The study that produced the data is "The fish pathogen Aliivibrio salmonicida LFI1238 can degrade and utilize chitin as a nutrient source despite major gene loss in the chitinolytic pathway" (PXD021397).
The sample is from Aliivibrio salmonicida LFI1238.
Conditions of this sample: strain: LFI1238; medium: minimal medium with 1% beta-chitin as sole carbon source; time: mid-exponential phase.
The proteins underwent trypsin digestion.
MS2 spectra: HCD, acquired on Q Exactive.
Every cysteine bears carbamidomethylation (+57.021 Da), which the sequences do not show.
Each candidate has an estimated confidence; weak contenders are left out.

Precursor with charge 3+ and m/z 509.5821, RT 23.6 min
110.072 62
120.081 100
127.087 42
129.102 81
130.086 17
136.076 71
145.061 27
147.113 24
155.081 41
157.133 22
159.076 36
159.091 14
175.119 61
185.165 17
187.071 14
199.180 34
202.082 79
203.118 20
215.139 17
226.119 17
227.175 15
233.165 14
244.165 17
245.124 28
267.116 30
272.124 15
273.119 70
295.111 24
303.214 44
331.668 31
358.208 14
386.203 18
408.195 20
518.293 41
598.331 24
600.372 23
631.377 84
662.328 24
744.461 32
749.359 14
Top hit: M(+15.99)FLVGDVSPM(+15.99)DKR, confident
PTMs: oxidation on M1 and oxidation on M10
Molecular formula: C65H107N17O21S2
Error: -1.6 ppm
Backbone bonds with an ion: 6 of 12
Protein match: Methionine aminopeptidase (map, B6EK58)
Location: 122-134
Taxon: Aliivibrio salmonicida
Explained peaks: 175.119 = y1+, 303.214 = y2+, 662.328 = y5+, 331.668 = y5++, 749.359 = y6+, 295.111 = b2+, 408.195 = b3+, 598.331 = y5-CH4SO+, 267.116 = a2+, 272.124 = VGD internal, 120.081 = Imm-F